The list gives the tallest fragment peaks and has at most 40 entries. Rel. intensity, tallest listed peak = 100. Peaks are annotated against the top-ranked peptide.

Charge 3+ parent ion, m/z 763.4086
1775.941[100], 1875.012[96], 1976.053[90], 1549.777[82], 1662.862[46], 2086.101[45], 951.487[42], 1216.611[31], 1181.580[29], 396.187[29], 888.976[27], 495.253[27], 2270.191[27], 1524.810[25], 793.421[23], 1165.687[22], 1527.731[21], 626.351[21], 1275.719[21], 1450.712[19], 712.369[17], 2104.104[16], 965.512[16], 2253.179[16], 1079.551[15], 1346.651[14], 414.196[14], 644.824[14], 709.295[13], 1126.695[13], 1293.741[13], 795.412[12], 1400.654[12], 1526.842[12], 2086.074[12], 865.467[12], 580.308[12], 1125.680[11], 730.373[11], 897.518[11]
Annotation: 793.42 y8 | 951.49 y10 | 1079.55 y11 | 1216.61 y12 | 1450.71 y14 | 1549.78 y15 | 1662.86 y16 | 1775.94 y17 | 1875.01 y18 | 1976.05 y19 | 2104.10 y20 | 414.20 b4 | 626.35 b6 | 2086.10 y20-H2O | 396.19 b4-H2O | 495.25 b5-H2O
Call: [Acetyl]-AAQTVLIVYAHQSAGSFNAAVK
Match probability: 0.99
Formula: C103H162N28O31 | Calculated mass: 2287.1961 Da | Intensity explained: 64% | Bonds covered: 11 of 21 | Residues whose order the peaks leave open: A1-A2, Y9-A10, S13-A14, G15-K22

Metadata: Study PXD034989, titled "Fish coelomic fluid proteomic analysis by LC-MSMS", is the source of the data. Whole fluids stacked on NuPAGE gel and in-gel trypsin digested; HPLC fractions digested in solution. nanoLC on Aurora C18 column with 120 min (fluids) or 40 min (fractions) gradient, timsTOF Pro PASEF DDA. The sample was digested using trypsin. Mass spectrometer used: timsTOF Pro.